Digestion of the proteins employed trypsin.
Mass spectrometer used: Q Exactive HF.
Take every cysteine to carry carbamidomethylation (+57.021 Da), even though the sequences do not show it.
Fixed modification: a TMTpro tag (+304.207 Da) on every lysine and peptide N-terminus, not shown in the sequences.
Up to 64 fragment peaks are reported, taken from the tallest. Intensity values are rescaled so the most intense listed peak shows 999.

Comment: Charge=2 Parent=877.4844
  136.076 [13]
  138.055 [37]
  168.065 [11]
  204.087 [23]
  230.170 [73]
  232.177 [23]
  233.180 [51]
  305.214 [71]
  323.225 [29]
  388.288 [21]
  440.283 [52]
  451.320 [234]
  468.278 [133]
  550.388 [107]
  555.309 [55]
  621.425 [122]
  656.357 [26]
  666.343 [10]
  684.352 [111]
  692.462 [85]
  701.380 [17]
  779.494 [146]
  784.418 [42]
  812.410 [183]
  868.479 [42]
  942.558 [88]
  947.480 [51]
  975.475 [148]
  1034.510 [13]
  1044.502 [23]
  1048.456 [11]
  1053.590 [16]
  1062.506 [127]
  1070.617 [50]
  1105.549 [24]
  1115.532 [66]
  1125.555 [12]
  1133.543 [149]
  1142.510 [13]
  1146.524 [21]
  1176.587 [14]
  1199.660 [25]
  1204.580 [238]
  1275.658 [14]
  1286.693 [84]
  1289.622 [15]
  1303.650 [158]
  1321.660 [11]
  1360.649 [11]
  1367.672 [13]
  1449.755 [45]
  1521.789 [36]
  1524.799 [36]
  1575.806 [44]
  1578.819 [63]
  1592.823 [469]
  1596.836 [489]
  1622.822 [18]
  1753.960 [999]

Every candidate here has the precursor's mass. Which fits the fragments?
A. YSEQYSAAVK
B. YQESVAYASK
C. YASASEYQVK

Option: A; peptide: YSEQYSAAVK. Number of matched b and y ions: 18 for A, 6 for B and 7 for C.

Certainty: 0.99
Explained peaks: y1 at 451.320 | y2 at 550.388 | y3 at 621.425 | y4 at 692.462 | y5 at 779.494 | y6 at 942.558 | y7 at 1070.617 | y8 at 1199.660 | y9 at 1286.693 | b1 at 468.278 | b2 at 555.309 | b3 at 684.352 | b4 at 812.410 | b5 at 975.475 | b6 at 1062.506 | b7 at 1133.543 | b8 at 1204.580 | b9 at 1303.650 | y7-17 at 1053.590 | b3-18 at 666.343 | b6-18 at 1044.502 | b7-18 at 1115.532 | a1 at 440.283 | a3 at 656.357 | a4 at 784.418 | a5 at 947.480 | a6 at 1034.510 | a7 at 1105.549 | a8 at 1176.587 | a9 at 1275.658 | precursor-18^2 at 868.479 | precursor at 1753.960 | imm Y at 136.076 | whole tag at 305.214